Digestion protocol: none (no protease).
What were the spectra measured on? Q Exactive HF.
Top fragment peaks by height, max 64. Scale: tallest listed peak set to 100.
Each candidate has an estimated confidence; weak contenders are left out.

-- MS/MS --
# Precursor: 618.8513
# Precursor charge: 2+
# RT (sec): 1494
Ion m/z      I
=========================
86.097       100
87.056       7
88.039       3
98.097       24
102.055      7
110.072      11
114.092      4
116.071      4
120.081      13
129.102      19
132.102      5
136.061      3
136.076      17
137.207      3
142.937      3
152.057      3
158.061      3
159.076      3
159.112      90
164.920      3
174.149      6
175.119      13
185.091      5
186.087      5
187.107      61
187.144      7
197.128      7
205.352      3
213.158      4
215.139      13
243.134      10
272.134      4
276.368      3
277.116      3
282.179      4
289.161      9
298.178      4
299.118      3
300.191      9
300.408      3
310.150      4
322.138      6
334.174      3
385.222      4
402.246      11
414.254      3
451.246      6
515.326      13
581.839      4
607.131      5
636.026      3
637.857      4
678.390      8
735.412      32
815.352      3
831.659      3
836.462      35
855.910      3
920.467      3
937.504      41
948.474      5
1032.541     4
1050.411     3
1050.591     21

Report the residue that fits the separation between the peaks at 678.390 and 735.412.
The peaks are 57.022 apart, matching glycine (G) with residue mass 57.021.

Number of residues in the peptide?
Peptide length = 11 residues.

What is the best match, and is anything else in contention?
SVLTTGYLLNR
Confidence: 99%

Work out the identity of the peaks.
  86.097 immonium L/I
  87.056 immonium N
  136.076 immonium Y
  159.076 internal TG
  159.112 a(2)
  175.119 y(1)
  187.107 b(2)
  187.144 internal LT-CO
  197.128 internal LT-H2O
  213.158 internal VL
  215.139 internal LT
  272.134 y(2)-NH3
  282.179 b(3)-H2O
  289.161 y(2)
  300.191 b(3)
  322.138 internal TGY
  334.174 internal GYL
  385.222 y(3)-NH3
  402.246 y(3)
  515.326 y(4)
  678.390 y(5)
  735.412 y(6)
  836.462 y(7)
  937.504 y(8)
  1050.591 y(9)

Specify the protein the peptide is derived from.
Creatine kinase S-type, mitochondrial (CKMT2, P17540), residues 24 to 34.

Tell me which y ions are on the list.
y1, y2, y3, y4, y5, y6, y7, y8 and y9.

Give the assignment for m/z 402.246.
At m/z 402.246: y(3), corresponding to the last 3 residues (LNR), charge 1+.